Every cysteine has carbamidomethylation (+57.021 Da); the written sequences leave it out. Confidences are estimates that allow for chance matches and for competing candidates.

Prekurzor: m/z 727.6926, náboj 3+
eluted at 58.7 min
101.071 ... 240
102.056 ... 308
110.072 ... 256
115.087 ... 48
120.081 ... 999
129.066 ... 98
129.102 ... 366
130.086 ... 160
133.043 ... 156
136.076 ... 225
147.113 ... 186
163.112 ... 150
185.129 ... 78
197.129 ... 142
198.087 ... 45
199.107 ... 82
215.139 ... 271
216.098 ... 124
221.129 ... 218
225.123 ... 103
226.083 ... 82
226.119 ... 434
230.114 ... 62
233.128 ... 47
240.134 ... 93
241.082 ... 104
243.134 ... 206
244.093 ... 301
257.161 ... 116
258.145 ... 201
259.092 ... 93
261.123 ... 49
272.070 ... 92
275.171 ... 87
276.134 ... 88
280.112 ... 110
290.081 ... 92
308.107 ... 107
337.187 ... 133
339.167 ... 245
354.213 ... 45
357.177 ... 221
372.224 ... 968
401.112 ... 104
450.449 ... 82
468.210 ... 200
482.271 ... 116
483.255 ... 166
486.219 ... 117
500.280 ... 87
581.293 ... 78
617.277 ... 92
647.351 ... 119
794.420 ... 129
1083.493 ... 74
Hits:
1. ELNELVSAIEECFFQPQK [99%]
Mods: only the fixed ones
Formula: C97H149N23O32S
Precursor error: +4.6 ppm
Explained intensity: 80%
Measured neutral mass: 2180.056 Da
Order taken from the database: E1-L2, L5-E10, E11-C12
Peak assignments: 147.113 -> y1 +K; 275.171 -> y2 +Q; 372.224 -> y3 +P; 500.280 -> y4 +Q; 647.351 -> y5 +F; 794.420 -> y6 +F; 1083.493 -> y8 +EC; 243.134 -> b2 +EL; 357.177 -> b3 +N; 486.219 -> b4 +E; 129.102 -> y1-H2O; 130.086 -> y1-NH3; 257.161 -> y2-H2O; 258.145 -> y2-NH3; 354.213 -> y3-H2O; 482.271 -> y4-H2O; 483.255 -> y4-NH3; 225.123 -> b2-H2O; 339.167 -> b3-H2O; 468.210 -> b4-H2O; 581.293 -> b5-H2O; 102.056 -> a1; 215.139 -> a2; 185.129 -> internal-AI; 216.098 -> internal-NE-CO; 226.083 -> internal-NE-H2O; 226.119 -> internal-QP; 241.082 -> internal-EE-H2O; 244.093 -> internal-NE; 259.092 -> internal-EE; 272.070 -> internal-EC-H2O; 276.134 -> internal-FQ; 280.112 -> internal-CF-CO; 290.081 -> internal-EC; 308.107 -> internal-CF; 101.071 -> Imm-Q; 120.081 -> Imm-F; 133.043 -> Imm-C(cam)

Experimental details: Organism of origin: Equus caballus. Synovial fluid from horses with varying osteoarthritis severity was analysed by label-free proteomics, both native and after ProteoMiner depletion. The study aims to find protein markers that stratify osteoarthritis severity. Conditions of this sample: material: synovial fluid; extract: native (no depletion). The proteins underwent trypsin digestion. The measurements were made on Q Exactive.